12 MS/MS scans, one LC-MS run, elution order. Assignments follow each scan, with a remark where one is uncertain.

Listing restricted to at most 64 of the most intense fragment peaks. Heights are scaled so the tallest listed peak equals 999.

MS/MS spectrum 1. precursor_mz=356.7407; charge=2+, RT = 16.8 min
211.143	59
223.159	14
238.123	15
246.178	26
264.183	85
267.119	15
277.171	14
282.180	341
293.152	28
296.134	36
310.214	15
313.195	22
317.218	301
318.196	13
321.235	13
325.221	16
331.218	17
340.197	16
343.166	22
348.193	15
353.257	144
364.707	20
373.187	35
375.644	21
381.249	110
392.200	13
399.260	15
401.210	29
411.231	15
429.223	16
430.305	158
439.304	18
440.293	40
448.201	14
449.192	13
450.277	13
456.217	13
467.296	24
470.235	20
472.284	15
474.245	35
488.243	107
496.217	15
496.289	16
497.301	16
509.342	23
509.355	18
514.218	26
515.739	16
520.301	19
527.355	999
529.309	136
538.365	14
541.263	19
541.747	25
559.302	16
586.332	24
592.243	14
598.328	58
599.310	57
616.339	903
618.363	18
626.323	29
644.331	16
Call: GKPIAVK (very likely)
Elemental formula: C33H61N9O8
Calculated mass: 711.4643 Da
What each peak is:
246.18  y2
317.22  y3
430.31  y4
527.36  y5
264.18  y5(2+)
467.30  b5
450.28  b5-NH3
439.30  a5
282.18  PIA internal
381.25  PIAV internal

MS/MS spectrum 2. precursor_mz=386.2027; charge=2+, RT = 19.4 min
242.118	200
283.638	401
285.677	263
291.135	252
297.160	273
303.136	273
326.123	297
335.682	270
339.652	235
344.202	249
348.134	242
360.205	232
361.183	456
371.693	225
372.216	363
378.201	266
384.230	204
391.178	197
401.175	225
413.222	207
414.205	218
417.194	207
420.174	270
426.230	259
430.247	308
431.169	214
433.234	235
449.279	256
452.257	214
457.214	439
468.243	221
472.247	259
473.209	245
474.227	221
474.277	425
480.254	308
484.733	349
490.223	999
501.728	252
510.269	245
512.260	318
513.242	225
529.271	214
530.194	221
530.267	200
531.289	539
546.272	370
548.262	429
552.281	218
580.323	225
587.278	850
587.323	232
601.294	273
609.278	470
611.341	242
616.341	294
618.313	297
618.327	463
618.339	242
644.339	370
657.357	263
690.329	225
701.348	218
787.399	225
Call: ALPEGER (very likely)
Elemental formula: C32H54N10O12
Calculated mass: 770.3923 Da
What each peak is:
361.18  y3
490.22  y4
587.28  y5
468.24  b5

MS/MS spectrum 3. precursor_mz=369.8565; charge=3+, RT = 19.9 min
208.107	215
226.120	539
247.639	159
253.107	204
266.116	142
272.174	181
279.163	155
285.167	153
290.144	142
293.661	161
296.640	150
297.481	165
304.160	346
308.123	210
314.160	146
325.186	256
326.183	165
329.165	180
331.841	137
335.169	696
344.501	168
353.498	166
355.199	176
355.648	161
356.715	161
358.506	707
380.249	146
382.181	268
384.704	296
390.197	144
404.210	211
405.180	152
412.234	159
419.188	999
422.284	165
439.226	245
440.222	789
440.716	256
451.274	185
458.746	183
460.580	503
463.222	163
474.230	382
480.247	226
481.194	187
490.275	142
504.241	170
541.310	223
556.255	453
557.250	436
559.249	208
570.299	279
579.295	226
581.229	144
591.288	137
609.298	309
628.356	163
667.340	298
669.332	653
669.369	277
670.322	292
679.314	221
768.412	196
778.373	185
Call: NPQVLHDER (near certain)
Elemental formula: C46H74N16O16
Calculated mass: 1106.5469 Da
What each peak is:
304.16  y2
419.19  y3
556.26  y4
669.33  y5
335.17  y5(2+)
768.41  y6
384.70  y6(2+)
331.84  y8(3+)
439.23  b4
440.22  y7-NH3(2+)
325.19  PQV internal

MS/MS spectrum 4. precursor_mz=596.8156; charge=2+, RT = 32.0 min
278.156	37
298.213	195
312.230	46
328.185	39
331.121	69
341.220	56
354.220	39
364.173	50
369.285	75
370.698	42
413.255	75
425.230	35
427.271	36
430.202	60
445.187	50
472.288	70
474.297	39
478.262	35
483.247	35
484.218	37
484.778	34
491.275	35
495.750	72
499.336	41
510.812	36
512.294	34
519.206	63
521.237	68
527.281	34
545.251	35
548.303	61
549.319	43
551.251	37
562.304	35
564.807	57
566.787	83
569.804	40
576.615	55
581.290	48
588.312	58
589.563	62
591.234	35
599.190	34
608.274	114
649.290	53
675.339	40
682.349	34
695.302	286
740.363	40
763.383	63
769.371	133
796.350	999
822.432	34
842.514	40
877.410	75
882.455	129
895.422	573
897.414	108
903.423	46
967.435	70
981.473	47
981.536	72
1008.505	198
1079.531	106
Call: IAIVTSSNEMK (near certain)
Elemental formula: C50H89N13O18S
Calculated mass: 1191.6169 Da
What each peak is:
278.16  y2
521.24  y4
608.27  y5
695.30  y6
796.35  y7
895.42  y8
1008.51  y9
1079.53  y10
298.21  b3
591.23  y5-NH3
877.41  y8-H2O
495.75  y9-H2O(2+)
588.31  precursor-NH3(2+)

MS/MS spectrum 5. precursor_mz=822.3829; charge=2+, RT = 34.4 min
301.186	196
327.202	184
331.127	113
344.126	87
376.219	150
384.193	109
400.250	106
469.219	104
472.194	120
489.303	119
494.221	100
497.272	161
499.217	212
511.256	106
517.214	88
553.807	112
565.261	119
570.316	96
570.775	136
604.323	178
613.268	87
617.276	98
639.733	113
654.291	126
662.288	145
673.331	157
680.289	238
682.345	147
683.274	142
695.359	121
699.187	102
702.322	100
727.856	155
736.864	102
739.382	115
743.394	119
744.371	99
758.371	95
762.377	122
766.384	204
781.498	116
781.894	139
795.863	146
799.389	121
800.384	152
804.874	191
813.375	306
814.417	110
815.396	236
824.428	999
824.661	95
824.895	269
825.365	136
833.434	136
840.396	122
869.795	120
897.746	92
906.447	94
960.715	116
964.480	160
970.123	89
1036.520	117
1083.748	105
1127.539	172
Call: GDGTSVYMTQDIGTAK (very likely)
Elemental formula: C68H110N18O27S
Calculated mass: 1642.7509 Da
What each peak is:
376.22  y4
489.30  y5
604.32  y6
833.43  y8
964.48  y9
1127.54  y10
331.13  b4
680.29  b7
301.19  y3-H2O
499.22  b6-H2O
813.38  precursor-H2O(2+)

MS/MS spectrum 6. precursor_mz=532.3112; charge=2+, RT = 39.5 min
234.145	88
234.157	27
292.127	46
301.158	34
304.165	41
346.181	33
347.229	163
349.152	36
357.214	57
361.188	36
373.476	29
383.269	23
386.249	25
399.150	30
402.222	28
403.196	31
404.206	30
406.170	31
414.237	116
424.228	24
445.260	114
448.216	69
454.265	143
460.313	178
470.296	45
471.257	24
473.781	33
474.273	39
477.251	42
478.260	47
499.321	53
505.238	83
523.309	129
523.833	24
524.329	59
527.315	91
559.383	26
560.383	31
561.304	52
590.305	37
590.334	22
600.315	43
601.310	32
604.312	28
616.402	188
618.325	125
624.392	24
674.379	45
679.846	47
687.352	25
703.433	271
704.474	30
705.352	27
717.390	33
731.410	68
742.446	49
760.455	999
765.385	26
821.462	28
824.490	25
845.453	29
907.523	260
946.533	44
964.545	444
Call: VGFGSGVIISK (near certain)
Elemental formula: C49H82N12O14
Calculated mass: 1062.6073 Da
What each peak is:
234.15  y2
347.23  y3
460.31  y4
559.38  y5
616.40  y6
703.43  y7
760.46  y8
907.52  y9
454.27  y9(2+)
964.55  y10
304.17  b3
361.19  b4
448.22  b5
505.24  b6
604.31  b7
717.39  b8
742.45  y8-H2O
445.26  y9-H2O(2+)
946.53  y10-H2O
523.31  precursor-H2O(2+)
292.13  FGS internal
349.15  GFGS internal
357.21  SGVI internal

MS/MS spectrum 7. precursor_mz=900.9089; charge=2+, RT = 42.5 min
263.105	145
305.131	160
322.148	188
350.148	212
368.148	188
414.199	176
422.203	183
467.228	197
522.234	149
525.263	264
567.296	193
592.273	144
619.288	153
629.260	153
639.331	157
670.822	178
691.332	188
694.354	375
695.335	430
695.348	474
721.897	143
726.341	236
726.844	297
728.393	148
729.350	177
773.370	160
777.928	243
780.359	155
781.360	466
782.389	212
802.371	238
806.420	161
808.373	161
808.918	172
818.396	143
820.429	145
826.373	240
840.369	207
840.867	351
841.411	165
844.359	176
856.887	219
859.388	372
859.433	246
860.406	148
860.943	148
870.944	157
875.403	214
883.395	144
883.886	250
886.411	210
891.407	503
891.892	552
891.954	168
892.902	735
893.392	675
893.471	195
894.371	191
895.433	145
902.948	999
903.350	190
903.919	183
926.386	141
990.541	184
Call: WYATGDNDAINIYER (very likely)
Elemental formula: C80H113N21O27
Calculated mass: 1799.8115 Da
What each peak is:
467.23  y3
694.35  y5
726.34  y13(2+)
350.15  b2
522.23  b4
891.89  precursor-H2O(2+)
726.84  y13(2+) isotope

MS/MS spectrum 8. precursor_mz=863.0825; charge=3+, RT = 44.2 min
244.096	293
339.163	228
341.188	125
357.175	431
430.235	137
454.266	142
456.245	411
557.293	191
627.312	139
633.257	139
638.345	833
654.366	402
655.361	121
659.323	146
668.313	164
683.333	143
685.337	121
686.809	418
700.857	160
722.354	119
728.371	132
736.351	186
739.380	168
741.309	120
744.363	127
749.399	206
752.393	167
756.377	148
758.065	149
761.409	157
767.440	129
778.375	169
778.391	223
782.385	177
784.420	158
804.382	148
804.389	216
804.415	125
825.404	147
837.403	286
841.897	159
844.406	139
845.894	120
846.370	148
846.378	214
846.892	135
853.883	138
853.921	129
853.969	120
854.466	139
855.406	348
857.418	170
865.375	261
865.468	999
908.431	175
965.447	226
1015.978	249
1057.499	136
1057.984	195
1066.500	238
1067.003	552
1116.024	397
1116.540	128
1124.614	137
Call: ENIVTTNQSTDMEAASQILQEHK (very likely)
Elemental formula: C106H175N31O42S
Calculated mass: 2586.2232 Da
What each peak is:
654.37  y5
767.44  y6
1124.61  y10
844.41  y15(2+)
908.43  y16(2+)
965.45  y17(2+)
1015.98  y18(2+)
1066.50  y19(2+)
1116.02  y20(2+)
744.36  y20(3+)
244.10  b2
357.18  b3
456.25  b4
557.29  b5
1057.50  y19-H2O(2+)
1057.98  y19-NH3(2+)
339.16  b3-H2O
857.42  precursor-NH3(3+)
1067.00  y19(2+) isotope

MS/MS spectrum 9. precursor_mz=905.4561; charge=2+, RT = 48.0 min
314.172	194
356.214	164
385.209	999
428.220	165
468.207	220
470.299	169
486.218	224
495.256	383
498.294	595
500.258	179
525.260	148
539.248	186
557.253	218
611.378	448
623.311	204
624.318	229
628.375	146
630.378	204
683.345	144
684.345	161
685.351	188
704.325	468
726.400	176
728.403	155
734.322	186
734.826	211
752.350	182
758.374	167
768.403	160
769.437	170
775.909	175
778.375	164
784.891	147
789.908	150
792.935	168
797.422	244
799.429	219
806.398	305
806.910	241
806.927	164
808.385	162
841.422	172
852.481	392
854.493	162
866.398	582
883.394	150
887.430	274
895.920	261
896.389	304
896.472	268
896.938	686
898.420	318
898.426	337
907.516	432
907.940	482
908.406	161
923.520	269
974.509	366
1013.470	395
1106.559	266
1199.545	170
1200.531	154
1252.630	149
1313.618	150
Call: LAAEIIDAFNEQGGAYK (near certain)
Elemental formula: C81H124N20O27
Calculated mass: 1808.8945 Da
What each peak is:
495.26  y5
623.31  y6
752.35  y7
866.40  y8
1013.47  y9
1199.55  y11
385.21  b4
498.29  b5
611.38  b6
726.40  b7
470.30  a5
896.94  precursor-NH3(2+)
314.17  AEI internal
Looks chimeric with: ELNEAFMSDAALQIEK, charge 2, m/z 904.95; its peaks: b4 486.22, b5 557.25, y5 630.38, b6 704.33, y9 974.51, y11 1252.63

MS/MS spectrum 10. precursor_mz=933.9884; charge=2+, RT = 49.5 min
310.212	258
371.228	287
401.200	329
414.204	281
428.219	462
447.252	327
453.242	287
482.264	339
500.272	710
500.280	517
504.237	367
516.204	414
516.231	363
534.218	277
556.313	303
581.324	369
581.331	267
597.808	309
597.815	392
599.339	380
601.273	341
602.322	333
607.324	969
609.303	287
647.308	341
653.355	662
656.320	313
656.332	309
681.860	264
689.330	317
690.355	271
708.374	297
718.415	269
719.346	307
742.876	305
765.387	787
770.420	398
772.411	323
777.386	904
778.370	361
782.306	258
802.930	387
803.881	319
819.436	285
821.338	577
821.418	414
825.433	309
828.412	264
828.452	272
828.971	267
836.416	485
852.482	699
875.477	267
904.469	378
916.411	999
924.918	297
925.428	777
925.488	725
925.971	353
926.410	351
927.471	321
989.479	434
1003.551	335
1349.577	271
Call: ETLGVVFDQIGTPTYAR (very likely)
Elemental formula: C84H131N21O27
Calculated mass: 1865.9523 Da
What each peak is:
607.32  y5
708.37  y6
765.39  y7
401.20  b4
500.27  b5
599.34  b6
989.48  b9
690.36  y6-H2O
482.26  b5-H2O
581.33  b6-H2O
925.49  precursor-NH3(2+)
371.23  TLGV internal

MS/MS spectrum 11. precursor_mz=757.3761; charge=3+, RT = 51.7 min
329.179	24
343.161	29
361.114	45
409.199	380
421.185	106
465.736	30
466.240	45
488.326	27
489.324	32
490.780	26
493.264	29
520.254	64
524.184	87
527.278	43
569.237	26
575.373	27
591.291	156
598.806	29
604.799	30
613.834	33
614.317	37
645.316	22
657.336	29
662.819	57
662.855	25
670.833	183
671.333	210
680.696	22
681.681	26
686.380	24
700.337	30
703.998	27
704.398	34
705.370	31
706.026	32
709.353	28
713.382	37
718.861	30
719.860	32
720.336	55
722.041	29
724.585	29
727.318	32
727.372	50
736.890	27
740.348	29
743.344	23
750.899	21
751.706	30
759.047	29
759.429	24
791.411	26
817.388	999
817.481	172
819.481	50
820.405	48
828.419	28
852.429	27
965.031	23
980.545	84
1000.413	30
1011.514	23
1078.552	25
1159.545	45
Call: KLVFSEIYMNDLPEAVMDR (near certain)
Elemental formula: C101H160N24O31S2
Calculated mass: 2269.1123 Da
What each peak is:
421.19  y3
520.25  y4
591.29  y5
720.34  y6
817.39  y7
409.20  y7(2+)
465.74  y8(2+)
1159.55  y10
727.32  y12(2+)
488.33  b4
704.40  b6
817.48  b7
980.55  b8
490.78  b8(2+)
670.83  b11(2+)
727.37  b12(2+)
686.38  b6-H2O
604.80  b10-NH3(2+)
718.86  b12-NH3(2+)
751.71  precursor-NH3(3+)
343.16  NDL internal
524.18  YMND internal
671.33  b11(2+) isotope

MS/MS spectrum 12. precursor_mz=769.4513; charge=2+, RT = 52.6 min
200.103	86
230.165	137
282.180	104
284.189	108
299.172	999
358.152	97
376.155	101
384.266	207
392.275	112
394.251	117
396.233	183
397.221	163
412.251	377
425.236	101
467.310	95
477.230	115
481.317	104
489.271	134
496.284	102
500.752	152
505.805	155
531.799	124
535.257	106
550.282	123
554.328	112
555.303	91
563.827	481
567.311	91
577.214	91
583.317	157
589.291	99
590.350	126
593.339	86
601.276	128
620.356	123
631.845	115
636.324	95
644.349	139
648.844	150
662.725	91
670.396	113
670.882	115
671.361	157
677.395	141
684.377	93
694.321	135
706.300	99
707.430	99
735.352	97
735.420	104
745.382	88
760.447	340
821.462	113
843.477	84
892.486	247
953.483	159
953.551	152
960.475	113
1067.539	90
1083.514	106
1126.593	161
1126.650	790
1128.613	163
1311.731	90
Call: QAVIPVIDVVETVR (toss-up)
What each peak is:
1126.65  y10
563.83  y10(2+)
200.10  b2
299.17  b3
412.25  b4
760.45  precursor-H2O(2+)
425.24  PVID internal

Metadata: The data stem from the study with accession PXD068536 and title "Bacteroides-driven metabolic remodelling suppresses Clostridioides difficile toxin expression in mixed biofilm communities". Species of origin: Phocaeicola dorei CL02T00C15. Biofilms in SAB+ medium under anaerobic conditions; tryptic digestion; label-free nanoLC (C18 PepSep) coupled to timsTOF Pro in DDA-PASEF mode. Experimental condition: strain: CL02T00C15; medium: SAB+ broth. The proteins underwent trypsin digestion. Measurements were performed with timsTOF Pro as the instrument.